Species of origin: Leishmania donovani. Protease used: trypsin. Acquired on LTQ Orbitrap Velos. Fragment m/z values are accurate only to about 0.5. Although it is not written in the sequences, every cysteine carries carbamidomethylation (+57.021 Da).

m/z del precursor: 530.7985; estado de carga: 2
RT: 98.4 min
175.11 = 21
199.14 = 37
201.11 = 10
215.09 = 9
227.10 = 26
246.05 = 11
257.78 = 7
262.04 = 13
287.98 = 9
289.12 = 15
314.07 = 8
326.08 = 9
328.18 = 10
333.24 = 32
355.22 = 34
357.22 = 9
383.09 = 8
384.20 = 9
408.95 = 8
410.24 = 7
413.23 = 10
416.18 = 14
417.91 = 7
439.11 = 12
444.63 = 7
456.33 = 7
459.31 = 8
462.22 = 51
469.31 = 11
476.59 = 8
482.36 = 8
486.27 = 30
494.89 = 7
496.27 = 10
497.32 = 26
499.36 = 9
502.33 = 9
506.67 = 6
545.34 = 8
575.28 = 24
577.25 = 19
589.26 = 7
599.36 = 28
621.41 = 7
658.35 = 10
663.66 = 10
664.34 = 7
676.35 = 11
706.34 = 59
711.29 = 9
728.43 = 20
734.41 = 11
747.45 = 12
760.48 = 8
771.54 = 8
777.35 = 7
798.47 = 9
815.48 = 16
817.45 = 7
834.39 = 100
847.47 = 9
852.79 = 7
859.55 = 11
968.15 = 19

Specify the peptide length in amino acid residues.
It has 9 residues.

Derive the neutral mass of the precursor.
Multiplying (m/z − 1.00728) by 2 gives a neutral mass of 1059.582 Da.

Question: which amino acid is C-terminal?
That is arginine (R).

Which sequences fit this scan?
#1 LIQMLESAR [firm]

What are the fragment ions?
y(1)	175.11
y(2)	246.05
y(3)	333.24
y(4)	462.22
y(5)	575.28
y(6)	706.34
y(7)	834.39
y(7)^2+	417.91
b(2)	227.10
b(3)	355.22
b(4)	486.27
b(5)	599.36
b(6)	728.43
b(7)	815.48
y(7)-NH3	817.45
b(4)-NH3	469.31
b(6)-NH3	711.29
b(7)-NH3	798.47
a(2)	199.14

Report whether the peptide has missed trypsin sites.
None.